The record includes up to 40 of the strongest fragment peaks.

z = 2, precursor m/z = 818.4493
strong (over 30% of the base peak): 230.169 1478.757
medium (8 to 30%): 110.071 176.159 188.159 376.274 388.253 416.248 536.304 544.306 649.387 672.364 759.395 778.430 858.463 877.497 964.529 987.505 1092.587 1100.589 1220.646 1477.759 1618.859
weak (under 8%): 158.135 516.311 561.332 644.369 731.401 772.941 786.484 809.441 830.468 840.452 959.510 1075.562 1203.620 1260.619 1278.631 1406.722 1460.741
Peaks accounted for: y1 (376.274), y2 (536.304), y3 (649.387), y4 (778.430), y5 (877.497), y6 (964.529), y7 (1092.587), y8 (1220.646), b1 (416.248), b2 (544.306), b3 (672.364), b4 (759.395), b5 (858.463), b6 (987.505), b7 (1100.589), b8 (1260.619), y7-17 (1075.562), y8-17 (1203.620), b5-18 (840.452), a1 (388.253), a2 (516.311), a3 (644.369), a4 (731.401), a5 (830.468), a6 (959.510), parent-18^2+ (809.441), intact tag (230.169)
Hits: {"[TMT6plex]-WQQSVELC[Carbamidomethyl]K[TMT6plex]": "confident, 99%"}
Modifications: a TMT 6/10/11-plex tag on the N-terminus, carbamidomethylation on C8 and a TMT 6/10/11-plex tag on K9; Chemical formula: C67[13C]8H120N16[15N]2O20S; Calculated monoisotopic mass: 1634.8856 Da; Mass error: -1.0 ppm; Bond coverage: 8 of 8; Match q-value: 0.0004; Protein: Clathrin heavy chain (NEMVEDRAFT_v1g163153, A7RVC0); Position in protein: 1522-1530; Observed mass: 1634.884 Da

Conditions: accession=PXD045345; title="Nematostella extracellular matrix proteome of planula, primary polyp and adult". Sample species: Nematostella vectensis. Sample details: material: decellularized mesoglea (extracellular matrix). The protein sample was treated with trypsin for digestion. MS instrument: Q Exactive.